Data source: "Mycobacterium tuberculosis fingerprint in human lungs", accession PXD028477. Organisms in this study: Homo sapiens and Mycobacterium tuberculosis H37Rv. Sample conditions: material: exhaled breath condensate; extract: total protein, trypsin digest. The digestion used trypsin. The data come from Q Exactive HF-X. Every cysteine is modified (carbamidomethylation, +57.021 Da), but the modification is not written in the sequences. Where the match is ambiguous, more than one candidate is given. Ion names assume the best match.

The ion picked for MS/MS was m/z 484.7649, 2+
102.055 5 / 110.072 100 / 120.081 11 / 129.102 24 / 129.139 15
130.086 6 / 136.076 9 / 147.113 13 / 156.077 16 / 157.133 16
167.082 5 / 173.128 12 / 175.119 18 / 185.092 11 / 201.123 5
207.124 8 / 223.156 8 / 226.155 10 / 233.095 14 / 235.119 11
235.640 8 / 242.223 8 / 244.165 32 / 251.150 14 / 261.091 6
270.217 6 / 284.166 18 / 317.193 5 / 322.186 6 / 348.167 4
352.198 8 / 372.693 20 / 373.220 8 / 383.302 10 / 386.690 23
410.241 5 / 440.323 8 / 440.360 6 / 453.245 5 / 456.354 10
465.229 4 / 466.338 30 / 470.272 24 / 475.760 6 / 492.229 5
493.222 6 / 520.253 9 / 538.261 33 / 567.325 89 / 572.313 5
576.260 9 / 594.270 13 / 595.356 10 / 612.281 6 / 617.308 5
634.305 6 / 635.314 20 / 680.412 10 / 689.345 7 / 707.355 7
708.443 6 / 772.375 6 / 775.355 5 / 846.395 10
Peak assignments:
m/z 147.11: y1
m/z 244.17: y2
m/z 595.36: y5
m/z 708.44: y6
m/z 261.09: b2
m/z 612.28: b5
m/z 129.10: y1-H2O
m/z 130.09: y1-NH3
m/z 226.16: y2-H2O
m/z 493.22: b4-H2O
m/z 594.27: b5-H2O
m/z 707.36: b6-H2O
m/z 102.06: a1
m/z 233.10: a2
m/z 475.76: p-H2O^2+
m/z 352.20: int LHT
m/z 110.07: imm H
Best match: EMLHTLPK
Est. probability: 99%
Monoisotopic mass: 967.5161 Da | Mass error: -0.9 ppm | Bond coverage: 5 of 7 | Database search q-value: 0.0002 | Organism: Mycobacterium tuberculosis | Measured neutral mass: 967.515 Da